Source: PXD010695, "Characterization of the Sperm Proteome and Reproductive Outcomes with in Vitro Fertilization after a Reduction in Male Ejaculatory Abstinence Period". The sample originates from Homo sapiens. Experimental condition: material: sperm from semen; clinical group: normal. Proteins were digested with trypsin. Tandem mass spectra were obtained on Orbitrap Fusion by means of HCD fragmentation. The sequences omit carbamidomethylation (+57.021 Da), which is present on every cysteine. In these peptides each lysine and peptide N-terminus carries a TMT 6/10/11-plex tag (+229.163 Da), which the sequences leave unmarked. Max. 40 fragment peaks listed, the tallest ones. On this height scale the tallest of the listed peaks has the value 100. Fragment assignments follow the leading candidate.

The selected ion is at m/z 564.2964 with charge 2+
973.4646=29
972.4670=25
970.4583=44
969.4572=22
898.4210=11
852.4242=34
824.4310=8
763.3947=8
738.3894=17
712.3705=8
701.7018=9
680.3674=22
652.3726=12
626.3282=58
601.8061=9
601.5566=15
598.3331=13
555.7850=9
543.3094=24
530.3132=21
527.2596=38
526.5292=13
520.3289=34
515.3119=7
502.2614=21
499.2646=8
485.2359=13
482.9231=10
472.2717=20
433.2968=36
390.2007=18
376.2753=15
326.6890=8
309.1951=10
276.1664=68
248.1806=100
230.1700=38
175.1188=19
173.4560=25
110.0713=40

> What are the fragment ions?
110.07  imm H
175.12  y1+
230.17  intact tag
276.17  y2+
390.20  b1+
485.24  y4-NH3+
499.26  a2+
502.26  y4+
527.26  b2+
555.79  prec-NH3++
598.33  a3+
626.33  b3+
738.39  y6+
824.43  a5+
852.42  b5+

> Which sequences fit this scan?
1. CHVPETR | very strong